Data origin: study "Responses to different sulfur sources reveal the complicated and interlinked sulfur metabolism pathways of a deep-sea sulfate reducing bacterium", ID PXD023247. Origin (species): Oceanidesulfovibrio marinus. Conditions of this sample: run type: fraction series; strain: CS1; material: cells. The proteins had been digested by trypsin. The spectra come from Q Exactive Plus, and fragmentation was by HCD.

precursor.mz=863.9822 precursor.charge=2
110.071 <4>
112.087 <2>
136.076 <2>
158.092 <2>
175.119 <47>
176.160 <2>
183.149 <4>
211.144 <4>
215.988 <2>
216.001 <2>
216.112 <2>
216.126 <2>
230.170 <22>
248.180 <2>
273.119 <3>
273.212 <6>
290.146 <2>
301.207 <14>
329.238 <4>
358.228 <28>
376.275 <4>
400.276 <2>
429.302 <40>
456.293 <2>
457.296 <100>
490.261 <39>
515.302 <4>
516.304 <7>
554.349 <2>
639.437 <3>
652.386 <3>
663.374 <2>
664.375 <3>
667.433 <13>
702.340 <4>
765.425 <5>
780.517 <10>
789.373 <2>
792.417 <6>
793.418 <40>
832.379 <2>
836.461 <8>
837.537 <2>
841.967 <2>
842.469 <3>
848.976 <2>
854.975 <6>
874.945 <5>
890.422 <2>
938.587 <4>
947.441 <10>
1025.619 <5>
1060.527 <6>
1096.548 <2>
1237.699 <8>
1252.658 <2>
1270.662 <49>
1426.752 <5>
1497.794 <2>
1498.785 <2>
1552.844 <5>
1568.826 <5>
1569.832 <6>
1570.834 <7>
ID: [TMT6plex]-AGVPIIGTSPDSIDR - 99%
PTMs: a TMT 6/10/11-plex tag on the N-terminus
Chemical formula: C72[13C]4H128N19[15N]O25
Monoisotopic mass: 1725.9464 Da
Precursor mass error: +2.0 ppm
Bonds covered: 12 of 14
Protein: Carbamoyl phosphate synthase large chain (carB, A0ABX6NID7)
Residues: 670-684
Measured neutral mass: 1725.950 Da
Stretches of unproven order: P10-D11, S12-I13
Interpreted peaks: 112.087: imm. R-NH3; 158.092: y(1)-NH3+; 175.119: y(1)+; 183.149: internal PI-CO; 211.144: internal PI; 230.170: tag ion; 273.119: y(2)-NH3+; 273.212: a(1)+; 290.146: y(2)+; 301.207: b(1)+; 358.228: b(2)+; 429.302: a(3)+; 457.296: b(3)+; 490.261: y(4)+; 554.349: b(4)+; 639.437: a(5)+; 667.433: b(5)+; 702.340: y(6)+; 780.517: b(6)+; 789.373: y(7)+; 837.537: b(7)+; 854.975: precursor-H2O++; 890.422: y(8)+; 938.587: b(8)+; 947.441: y(9)+; 1025.619: b(9)+; 1060.527: y(10)+; 1237.699: b(11)+; 1252.658: y(12)-H2O+; 1270.662: y(12)+; 1426.752: y(14)+; 1552.844: b(14)+